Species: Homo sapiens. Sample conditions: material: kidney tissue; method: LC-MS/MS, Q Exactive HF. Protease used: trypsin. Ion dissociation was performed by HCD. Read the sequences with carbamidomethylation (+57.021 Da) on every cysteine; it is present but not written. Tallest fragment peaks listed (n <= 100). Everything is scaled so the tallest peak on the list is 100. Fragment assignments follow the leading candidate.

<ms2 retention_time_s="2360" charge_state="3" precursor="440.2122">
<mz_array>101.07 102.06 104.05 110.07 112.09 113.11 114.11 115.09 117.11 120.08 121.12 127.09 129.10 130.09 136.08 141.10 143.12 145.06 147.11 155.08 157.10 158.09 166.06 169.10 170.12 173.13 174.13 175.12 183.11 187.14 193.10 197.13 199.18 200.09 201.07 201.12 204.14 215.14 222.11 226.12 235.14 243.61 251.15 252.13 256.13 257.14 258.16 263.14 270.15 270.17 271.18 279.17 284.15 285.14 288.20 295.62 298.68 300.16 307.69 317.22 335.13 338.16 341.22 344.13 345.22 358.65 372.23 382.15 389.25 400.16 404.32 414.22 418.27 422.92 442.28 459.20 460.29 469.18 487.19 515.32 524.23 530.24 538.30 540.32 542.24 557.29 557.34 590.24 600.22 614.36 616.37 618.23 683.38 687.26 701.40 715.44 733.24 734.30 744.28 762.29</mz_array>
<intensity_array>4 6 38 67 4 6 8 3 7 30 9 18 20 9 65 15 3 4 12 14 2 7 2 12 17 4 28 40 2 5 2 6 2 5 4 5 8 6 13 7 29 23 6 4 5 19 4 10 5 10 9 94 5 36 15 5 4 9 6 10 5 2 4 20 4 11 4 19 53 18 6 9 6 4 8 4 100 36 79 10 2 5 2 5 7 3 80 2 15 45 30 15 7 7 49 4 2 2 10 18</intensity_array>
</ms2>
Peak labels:
mz,ion
175.12,y(1)
288.20,y(2)
389.25,y(3)
460.29,y(4)
557.34,y(5)
279.17,y(5)(2+)
614.36,y(6)
307.69,y(6)(2+)
701.40,y(7)
285.14,b(2)
400.16,b(3)
487.19,b(4)
618.23,b(5)
762.29,b(7)
158.09,y(1)-17
271.18,y(2)-17
372.23,y(3)-17
442.28,y(4)-18
540.32,y(5)-17
270.17,y(5)-18(2+)
298.68,y(6)-18(2+)
683.38,y(7)-18
382.15,b(3)-18
469.18,b(4)-18
600.22,b(5)-18
687.26,b(6)-18
344.13,b(6)-18(2+)
744.28,b(7)-18
257.14,a(2)
459.20,a(4)
590.24,a(5)
734.30,a(7)
127.09,internal GP-28
141.10,internal PA-28
145.06,internal SG
155.08,internal GP
169.10,internal PA
187.14,internal TL-28
197.13,internal TL-18
215.14,internal TL
226.12,internal GPA
252.13,internal PAT-18
270.15,internal PAT
104.05,immonium M
110.07,immonium H
112.09,immonium R-17
120.08,immonium F
Peptide matches:
- HFN(deam)SMSGPATLR	confident, 99%
PTMs: deamidation on N3; Chemical formula: C56H87N17O18S; Intensity explained: 69%; Backbone bonds with an ion: 10 of 11; From protein: Acyl-coenzyme A thioesterase 9, mitochondrial (ACOT9, Q9Y305); Organism: Homo sapiens